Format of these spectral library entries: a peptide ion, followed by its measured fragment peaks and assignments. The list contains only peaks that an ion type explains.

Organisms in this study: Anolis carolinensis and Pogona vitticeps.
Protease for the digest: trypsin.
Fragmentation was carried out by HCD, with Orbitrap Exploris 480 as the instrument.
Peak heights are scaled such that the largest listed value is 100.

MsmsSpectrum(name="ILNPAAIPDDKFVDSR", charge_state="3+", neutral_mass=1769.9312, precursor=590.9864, mz=np.array([1078.520,199.181,262.152,240.136,539.764,227.177,354.178,715.869,169.098,353.221,212.104,623.315,751.407,341.220,1262.645,866.434,477.584,120.081,433.725,283.142,1191.612,596.308,667.349,228.135,476.247,981.474,141.103,175.120,631.826]), intensity=np.array([100,48,47,44,36,33,18,17,14,13,13,12,11,9,9,8,8,8,8,7,7,6,6,6,6,5,5,5,5]), ann=["y9","a2","y2","int(PAA)","y9(2+)","b2","int(NPAA)","y13(2+)","int(PA)","int(PAAI)","int(NP)","y5","y6","b3","y11","y7","y13(3+)","imm. F","y7(2+)","int(NPA)","y10","y10(2+)","y12(2+)","int(LN)","y4","y8","int(PA-28)","y1","y11(2+)"])
Certainty: very high, 99%

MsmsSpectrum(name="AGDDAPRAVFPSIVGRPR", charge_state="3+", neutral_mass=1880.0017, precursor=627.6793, mz=np.array([546.648,1000.490,441.273,717.921,120.081,853.419,584.367,485.295,621.674,881.536,1184.565,567.339,784.486,864.510,767.449,175.120,972.498,599.858,468.269,825.425,514.806,292.685,1166.568,805.430,129.066,432.758,604.000]), intensity=np.array([100,75,61,58,56,49,44,35,34,32,31,28,25,24,22,21,21,20,20,17,17,16,16,14,14,13,13]), ann=["y15(3+)","b10","y8(2+)","y13-17(2+)","imm. F","b9","y5","y4","prec-18(3+)","y8","b12","y5-17","y7","y8-17","y7-17","y1","a10","y11(2+)","y4-17","a9","y9(2+)","y5(2+)","b12-18","b16(2+)","b2","y8-17(2+)","y17(3+)"])
Certainty: very high, 99%

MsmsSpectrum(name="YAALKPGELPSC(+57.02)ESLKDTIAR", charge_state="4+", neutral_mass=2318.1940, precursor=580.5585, mz=np.array([136.076,886.951,688.848,207.114,1376.693,235.109,284.125,634.333,397.210,575.317,640.325,242.187,903.530,703.411,459.902,745.388,460.295,719.385,459.569,591.638,830.438,695.706,1032.569,306.147,596.807,838.920,175.120,1279.630,877.956,838.422,950.988,816.497]), intensity=np.array([100,68,47,36,22,17,16,15,12,12,9,8,8,8,8,8,8,7,7,7,6,6,6,5,5,5,5,5,5,4,4,4]), ann=["imm. Y","y16(2+)","y12(2+)","a2","y12","b2","int(PGE)","y17(3+)","int(PGEL)","y5","y11(2+)","int(LK)","y8","y6","y12(3+)+i","y13(2+)","y4","y20(3+)","y12(3+)","y16(3+)","b8","y19(3+)","y9","b3","y10(2+)","y15(2+)+i","y1","y11","y16-18(2+)","y15(2+)","y17(2+)","y7"])
Certainty: very high, 99%